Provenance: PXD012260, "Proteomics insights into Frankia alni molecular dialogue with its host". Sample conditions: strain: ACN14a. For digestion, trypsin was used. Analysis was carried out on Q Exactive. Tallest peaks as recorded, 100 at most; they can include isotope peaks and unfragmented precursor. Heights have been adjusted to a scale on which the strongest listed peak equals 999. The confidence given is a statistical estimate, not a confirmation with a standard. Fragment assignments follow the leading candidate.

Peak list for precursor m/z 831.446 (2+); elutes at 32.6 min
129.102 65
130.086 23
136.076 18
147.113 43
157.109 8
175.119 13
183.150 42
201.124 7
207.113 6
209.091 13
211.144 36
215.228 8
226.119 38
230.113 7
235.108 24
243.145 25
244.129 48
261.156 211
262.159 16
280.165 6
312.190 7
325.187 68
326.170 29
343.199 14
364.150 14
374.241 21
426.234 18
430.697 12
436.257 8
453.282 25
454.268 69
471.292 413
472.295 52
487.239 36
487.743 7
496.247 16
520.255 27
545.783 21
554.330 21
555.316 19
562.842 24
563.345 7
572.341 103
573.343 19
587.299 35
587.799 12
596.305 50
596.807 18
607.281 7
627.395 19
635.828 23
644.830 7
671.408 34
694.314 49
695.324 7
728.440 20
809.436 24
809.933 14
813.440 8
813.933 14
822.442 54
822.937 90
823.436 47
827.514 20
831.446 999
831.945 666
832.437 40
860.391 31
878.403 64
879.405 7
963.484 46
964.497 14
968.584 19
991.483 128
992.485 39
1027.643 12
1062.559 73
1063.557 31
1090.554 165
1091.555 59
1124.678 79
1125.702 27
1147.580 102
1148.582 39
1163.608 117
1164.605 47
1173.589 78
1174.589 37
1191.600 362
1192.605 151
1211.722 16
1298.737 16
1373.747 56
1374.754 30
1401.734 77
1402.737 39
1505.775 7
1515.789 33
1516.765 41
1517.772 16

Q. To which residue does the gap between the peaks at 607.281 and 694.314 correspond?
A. The observed gap, 87.033, agrees with the residue mass of serine (S), 87.032.

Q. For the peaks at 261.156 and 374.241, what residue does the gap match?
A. For a gap of 113.085, the match is leucine or isoleucine (L/I), with residue mass 113.084.

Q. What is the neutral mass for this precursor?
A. It is 1660.877 Da, since (m/z − 1.00728) × 2 gives that value.

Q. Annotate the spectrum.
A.
129.10,y1-H2O
130.09,y1-NH3
136.08,immonium Y
147.11,y1
183.15,PL-CO internal
201.12,SI internal
207.11,YA-CO internal
211.14,PL internal
235.11,YA internal
243.15,y2-H2O
244.13,y2-NH3
261.16,y2
262.16,y2 13C
312.19,TPL internal
325.19,PLN internal
364.15,YAE internal
374.24,y3
426.23,TPLN internal
430.70,b8-H2O++
453.28,y4-H2O
454.27,y4-NH3
471.29,y4
472.30,y4 13C
487.24,b9-H2O++
487.74,b9-H2O++ 13C
496.25,b9++
520.26,b4
545.78,b10++
554.33,y5-H2O
555.32,y5-NH3
572.34,y5
573.34,y5 13C
587.30,b11-H2O++
587.80,b11-H2O++ 13C
596.31,b11++
596.81,b11++ 13C
607.28,b5
635.83,b12-H2O++
644.83,b12++
671.41,y6
694.31,b6
822.44,parent-H2O++
822.94,parent-NH3++
823.44,parent-NH3++ 13C
831.45,parent++
831.95,parent++ 13C
860.39,b8-H2O
878.40,b8
879.41,b8 13C
963.48,a9
968.58,y9
991.48,b9
992.49,b9 13C
1062.56,a10
1063.56,a10 13C
1090.55,b10
1091.56,b10 13C
1163.61,a11
1164.61,a11 13C
1173.59,b11-H2O
1174.59,b11-H2O 13C
1191.60,b11
1192.61,b11 13C
1373.75,a13
1374.75,a13 13C
1401.73,b13
1402.74,b13 13C
1505.78,y14
1515.79,b14

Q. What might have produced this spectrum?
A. RYAESSPSIVTPLNK
Probability: 99%

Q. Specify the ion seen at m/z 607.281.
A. It is b5 at m/z 607.281: the first 5 residues (RYAES), charge 1+.

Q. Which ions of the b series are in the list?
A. b4, b5, b6, b8, b9, b10, b11, b12, b13 and b14.

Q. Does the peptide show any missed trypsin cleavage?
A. Total missed: 1 (after R1).

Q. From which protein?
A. Fumarate hydratase class II (fumC, Q0RCP9), residues 413 to 427.